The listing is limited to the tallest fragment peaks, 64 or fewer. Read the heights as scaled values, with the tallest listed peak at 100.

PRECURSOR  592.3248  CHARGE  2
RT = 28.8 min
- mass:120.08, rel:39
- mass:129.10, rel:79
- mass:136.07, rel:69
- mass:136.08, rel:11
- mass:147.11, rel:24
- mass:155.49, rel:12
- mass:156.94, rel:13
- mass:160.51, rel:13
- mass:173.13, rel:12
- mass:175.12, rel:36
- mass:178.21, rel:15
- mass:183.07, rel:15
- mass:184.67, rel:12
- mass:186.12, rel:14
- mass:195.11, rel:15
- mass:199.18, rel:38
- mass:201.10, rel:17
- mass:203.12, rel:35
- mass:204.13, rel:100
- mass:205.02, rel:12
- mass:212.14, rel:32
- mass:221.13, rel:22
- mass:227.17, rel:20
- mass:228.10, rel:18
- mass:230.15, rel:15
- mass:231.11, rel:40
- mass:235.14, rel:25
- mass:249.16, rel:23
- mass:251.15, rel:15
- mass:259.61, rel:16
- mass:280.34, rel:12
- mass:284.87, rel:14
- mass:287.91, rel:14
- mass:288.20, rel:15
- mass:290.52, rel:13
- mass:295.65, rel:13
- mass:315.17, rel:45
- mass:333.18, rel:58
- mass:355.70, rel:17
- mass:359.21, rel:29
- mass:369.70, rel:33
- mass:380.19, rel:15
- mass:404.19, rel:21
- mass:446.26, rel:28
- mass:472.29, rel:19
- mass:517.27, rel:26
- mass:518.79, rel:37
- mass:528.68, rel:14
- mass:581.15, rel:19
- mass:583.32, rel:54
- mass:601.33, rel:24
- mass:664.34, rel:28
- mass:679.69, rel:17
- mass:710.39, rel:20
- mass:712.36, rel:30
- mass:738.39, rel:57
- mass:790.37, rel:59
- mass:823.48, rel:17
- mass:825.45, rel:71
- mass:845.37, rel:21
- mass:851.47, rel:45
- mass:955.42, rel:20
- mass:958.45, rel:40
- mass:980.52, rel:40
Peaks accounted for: y1 +K = 147.11, y2 +G = 204.13, y3 +E = 333.18, y4 +I = 446.26, y5 +H = 583.32, y6 +E = 712.36, y7 +L = 825.45, b2 +[Delta:H(2)C(2)]-FG = 231.11, b3 +K = 359.21, b4 +L = 472.29, b5 +E = 601.33, b6 +H = 738.39, b6++ = 369.70, b7 +I = 851.47, b8 +E = 980.52, y1-H2O = 129.10, y2-H2O = 186.12, y3-H2O = 315.17, a2 = 203.12, a6 = 710.39, a7 = 823.48, int(HI) = 251.15, int(LEH) = 380.19, immonium F = 120.08
Sequence: [Delta:H(2)C(2)]-FGKLEHIEGK
Probability correct: 0.70
Not ruled out: none found

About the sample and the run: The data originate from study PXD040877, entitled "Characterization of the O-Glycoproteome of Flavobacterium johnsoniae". Sample origin: Flavobacterium johnsoniae UW101. Experimental condition: strain: UW101; extract: SDS-PAGE gel bands, trypsin digest. Cleaved with trypsin. Instrument of acquisition: Orbitrap Fusion Lumos.